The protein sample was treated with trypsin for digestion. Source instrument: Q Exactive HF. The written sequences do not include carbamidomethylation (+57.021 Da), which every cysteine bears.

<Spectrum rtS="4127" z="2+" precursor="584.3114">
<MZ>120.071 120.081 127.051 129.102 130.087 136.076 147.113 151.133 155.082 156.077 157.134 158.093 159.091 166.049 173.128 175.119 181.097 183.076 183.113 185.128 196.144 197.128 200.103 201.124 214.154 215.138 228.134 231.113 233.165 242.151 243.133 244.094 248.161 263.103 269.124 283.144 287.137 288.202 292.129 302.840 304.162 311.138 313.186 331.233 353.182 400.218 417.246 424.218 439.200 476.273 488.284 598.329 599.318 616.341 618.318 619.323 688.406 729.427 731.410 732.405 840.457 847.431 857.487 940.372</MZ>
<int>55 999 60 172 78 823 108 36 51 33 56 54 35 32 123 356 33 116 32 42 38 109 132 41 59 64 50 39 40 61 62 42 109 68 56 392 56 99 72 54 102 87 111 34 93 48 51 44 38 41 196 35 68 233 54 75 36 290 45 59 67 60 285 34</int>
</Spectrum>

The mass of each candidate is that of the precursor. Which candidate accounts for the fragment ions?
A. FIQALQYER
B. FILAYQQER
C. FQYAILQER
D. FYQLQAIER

FYQLQAIER, listed as D.

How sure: very high
Peak labels:
175.12,y1 +R
304.16,y2 +E
417.25,y3 +I
488.28,y4 +A
616.34,y5 +Q
729.43,y6 +L
857.49,y7 +Q
311.14,b2 +FY
439.20,b3 +Q
158.09,y1-NH3
287.14,y2-NH3
400.22,y3-NH3
598.33,y5-H2O
599.32,y5-NH3
840.46,y7-NH3
847.43,b7-NH3
283.14,a2
157.13,internal AI-CO
185.13,internal AI
200.10,internal QA
214.15,internal QL-CO
215.14,internal IE-CO
242.15,internal QL
243.13,internal IE
292.13,internal YQ
313.19,internal LQA
120.08,imm F
136.08,imm Y